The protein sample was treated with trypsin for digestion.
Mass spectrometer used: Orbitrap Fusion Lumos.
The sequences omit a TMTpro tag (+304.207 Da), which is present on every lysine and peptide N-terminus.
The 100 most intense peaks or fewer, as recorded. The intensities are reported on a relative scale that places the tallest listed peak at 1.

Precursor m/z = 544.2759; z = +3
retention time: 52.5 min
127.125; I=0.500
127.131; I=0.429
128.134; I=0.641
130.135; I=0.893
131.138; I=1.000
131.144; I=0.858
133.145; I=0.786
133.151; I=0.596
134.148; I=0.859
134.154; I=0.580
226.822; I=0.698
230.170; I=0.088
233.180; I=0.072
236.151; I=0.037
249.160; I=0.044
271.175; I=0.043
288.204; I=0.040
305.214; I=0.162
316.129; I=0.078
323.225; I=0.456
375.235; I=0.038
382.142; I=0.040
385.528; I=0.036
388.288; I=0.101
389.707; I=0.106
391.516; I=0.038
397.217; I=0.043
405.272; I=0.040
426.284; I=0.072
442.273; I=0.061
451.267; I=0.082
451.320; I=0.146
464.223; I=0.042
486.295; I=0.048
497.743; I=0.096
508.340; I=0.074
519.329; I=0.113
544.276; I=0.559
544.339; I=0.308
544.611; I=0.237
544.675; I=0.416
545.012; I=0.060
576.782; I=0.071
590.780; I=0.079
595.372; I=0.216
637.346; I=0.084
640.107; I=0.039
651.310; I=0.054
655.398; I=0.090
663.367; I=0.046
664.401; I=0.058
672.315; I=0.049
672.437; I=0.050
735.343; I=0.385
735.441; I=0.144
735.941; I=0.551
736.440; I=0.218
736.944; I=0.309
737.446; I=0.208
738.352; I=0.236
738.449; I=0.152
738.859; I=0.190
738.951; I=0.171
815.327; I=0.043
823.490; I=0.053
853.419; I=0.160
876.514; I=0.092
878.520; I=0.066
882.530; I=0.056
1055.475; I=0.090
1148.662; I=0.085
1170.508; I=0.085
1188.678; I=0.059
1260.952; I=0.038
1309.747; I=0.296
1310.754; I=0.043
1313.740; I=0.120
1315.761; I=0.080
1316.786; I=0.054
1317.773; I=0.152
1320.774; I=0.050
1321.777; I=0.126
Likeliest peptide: RDSDESWYLR
Estimated probability: 0.90
Modifications: only the fixed ones | Formula: C65[13C]7H108N18[15N]2O23 | Precursor mass error: -0.8 ppm | Bonds covered: 7 of 9 | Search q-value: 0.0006 | Precursor neutral mass: 1629.806 Da | Specificity: one end was not made by the enzyme | Residues whose order the peaks leave open: E5-S6, L9-R10
Ions assigned:
- 288.20: y2+
- 451.27: y3+
- 637.35: y4+
- 853.42: y6+
- 1055.48: y8+
- 1170.51: y9+
- 663.37: b3+
- 389.71: b4++
- 497.74: b6++
- 590.78: b7++
- 672.32: b8++
- 271.18: y2-NH3+
- 544.28: precursor+++
- 305.21: tag ion
- 127.13: reporter ion
- 127.13: reporter ion
- 128.13: reporter ion
- 130.14: reporter ion
- 131.14: reporter ion
- 131.14: reporter ion
- 133.15: reporter ion
- 133.15: reporter ion
- 134.15: reporter ion
- 134.15: reporter ion
- 544.61: precursor+++ isotope